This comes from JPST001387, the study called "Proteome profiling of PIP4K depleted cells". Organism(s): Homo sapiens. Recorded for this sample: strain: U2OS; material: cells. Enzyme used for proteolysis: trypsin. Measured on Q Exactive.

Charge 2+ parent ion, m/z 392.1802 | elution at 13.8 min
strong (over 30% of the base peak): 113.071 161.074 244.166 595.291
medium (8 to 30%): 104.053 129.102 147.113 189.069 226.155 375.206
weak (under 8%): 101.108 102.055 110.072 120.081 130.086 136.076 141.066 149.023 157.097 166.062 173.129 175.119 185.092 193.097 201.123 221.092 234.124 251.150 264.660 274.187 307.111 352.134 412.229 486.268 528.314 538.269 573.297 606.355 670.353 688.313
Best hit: GMGYMPK
Conf.: confident, 99%
Mods: none | Molecular formula: C34H54N8O9S2 | Calculated monoisotopic mass: 782.3455 Da | Backbone bonds with an ion: 5 of 6
Ion assignments: 244.166 (y2); 161.074 (a2); 595.291 (y5); 129.102 (y1-H2O); 104.053 (Imm-M); 147.113 (y1); 226.155 (y2-H2O); 375.206 (y3); 189.069 (b2); 221.092 (internal GY); 136.076 (Imm-Y); 193.097 (internal GY-CO); 130.086 (y1-NH3); 352.134 (internal MGY); 538.269 (y4); 101.108 (Imm-K)